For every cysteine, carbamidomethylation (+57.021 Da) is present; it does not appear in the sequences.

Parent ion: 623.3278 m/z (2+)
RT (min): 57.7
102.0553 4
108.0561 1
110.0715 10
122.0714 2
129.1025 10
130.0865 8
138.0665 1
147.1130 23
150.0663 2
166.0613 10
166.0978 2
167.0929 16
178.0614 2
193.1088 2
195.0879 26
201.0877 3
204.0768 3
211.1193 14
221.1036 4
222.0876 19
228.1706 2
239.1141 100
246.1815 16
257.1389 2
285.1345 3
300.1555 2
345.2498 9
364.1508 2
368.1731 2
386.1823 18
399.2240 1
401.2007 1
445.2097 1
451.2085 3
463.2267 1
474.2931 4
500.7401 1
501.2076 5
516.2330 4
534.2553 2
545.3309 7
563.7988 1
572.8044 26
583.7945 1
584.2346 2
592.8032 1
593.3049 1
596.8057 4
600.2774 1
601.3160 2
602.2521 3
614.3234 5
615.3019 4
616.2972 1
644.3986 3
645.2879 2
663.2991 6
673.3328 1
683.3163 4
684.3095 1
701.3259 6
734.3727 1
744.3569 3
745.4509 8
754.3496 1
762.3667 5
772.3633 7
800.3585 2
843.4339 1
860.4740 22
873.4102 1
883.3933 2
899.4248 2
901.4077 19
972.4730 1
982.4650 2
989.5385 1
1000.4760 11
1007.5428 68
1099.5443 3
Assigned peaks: 147.1130 y1, 246.1815 y2, 345.2498 y3, 474.2931 y4, 545.3309 y5, 644.3986 y6, 745.4509 y7, 860.4740 y8, 1007.5428 y9, 572.8044 y10 2+, 239.1141 b2, 386.1823 b3, 501.2076 b4, 602.2521 b5, 701.3259 b6, 772.3633 b7, 901.4077 b8, 451.2085 b8 2+, 1000.4760 b9, 500.7401 b9 2+, 1099.5443 b10, 129.1025 y1-H2O, 130.0865 y1-NH3, 228.1706 y2-H2O, 989.5385 y9-H2O, 563.7988 y10-H2O 2+, 221.1036 b2-H2O, 368.1731 b3-H2O, 683.3163 b6-H2O, 754.3496 b7-H2O, 883.3933 b8-H2O, 982.4650 b9-H2O, 211.1193 a2, 673.3328 a6, 873.4102 a8, 614.3234 precursor-H2O 2+, 201.0877 internal AE, 257.1389 internal HF-CO, 285.1345 internal HF, 300.1555 internal VAE, 364.1508 internal FDT, 399.2240 internal VAEV, 401.2007 internal TVAE, 102.0553 E immonium, 110.0715 H immonium
Ranked matches:
  THFDTVAEVVK: 0.99
PTMs: none
Chemical formula: C56H88N14O18
Calculated monoisotopic mass: 1244.6401 Da
Share of listed intensity explained: 77%
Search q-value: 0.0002
Protein match: Salivary cystatin-L (Q8MVB6)
Observed mass: 1244.641 Da
Residues the ladder does not order: none

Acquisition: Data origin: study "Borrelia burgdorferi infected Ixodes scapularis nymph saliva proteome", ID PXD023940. Sample details: organism: Ixodes scapularis; material: saliva. Protease for the digest: trypsin. The measurements were made on Q Exactive.